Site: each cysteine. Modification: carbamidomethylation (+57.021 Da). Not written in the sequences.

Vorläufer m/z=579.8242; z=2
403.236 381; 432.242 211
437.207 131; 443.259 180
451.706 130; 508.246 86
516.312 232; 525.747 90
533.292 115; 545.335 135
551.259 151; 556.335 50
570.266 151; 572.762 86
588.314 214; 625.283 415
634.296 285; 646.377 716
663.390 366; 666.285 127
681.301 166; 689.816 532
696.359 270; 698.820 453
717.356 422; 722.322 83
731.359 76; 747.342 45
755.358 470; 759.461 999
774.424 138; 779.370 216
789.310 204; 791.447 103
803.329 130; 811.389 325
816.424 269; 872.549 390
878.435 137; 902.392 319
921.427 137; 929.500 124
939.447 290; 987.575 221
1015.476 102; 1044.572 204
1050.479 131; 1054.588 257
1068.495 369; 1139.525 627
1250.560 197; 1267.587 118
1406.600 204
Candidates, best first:
  NGDIITIDIGK 0.99
Mods: none | Molecular formula: C50H87N13O18 | Calculated mass: 1157.6292 Da | Share of listed intensity explained: 21% | Cleavages seen: 6 of 10 | Observed mass: 1157.634 Da | Stretches of unproven order: N1-G2, D8-K11
What each peak is:
ion	m/z
y_4	432.242
y_5 +I	545.335
y_6 +T	646.377
y_7 +I	759.461
y_8 +I	872.549
y_9 +D	987.575

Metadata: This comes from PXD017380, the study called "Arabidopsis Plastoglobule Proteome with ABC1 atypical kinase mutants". The material is from Arabidopsis thaliana. Sample details: strain: Col-0; time: 2.5 weeks growth; medium: soil, 16 hour photoperiod. Protease used: trypsin. Source instrument: Q Exactive.